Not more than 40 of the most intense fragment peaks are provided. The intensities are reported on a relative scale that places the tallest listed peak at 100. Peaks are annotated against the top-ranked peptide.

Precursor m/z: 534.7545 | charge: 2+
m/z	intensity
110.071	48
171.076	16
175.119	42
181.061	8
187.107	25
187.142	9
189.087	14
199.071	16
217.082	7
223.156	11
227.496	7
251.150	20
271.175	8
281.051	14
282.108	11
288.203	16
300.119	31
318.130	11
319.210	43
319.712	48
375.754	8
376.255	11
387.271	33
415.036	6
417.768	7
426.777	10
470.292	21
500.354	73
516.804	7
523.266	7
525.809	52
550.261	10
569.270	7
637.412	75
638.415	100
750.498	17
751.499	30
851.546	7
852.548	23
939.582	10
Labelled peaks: 187.107 [a2+]
Suggested sequence: DVDIAYMNK (prob. 0.60)
Measured neutral mass: 1067.494 Da

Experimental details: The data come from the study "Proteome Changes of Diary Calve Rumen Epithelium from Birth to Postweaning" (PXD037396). Origin (species): Bos taurus. Sample conditions: strain: Holstein; material: rumen epithelium. The proteins were cleaved with trypsin. Acquisition details: instrument Q Exactive HF, fragmentation HCD.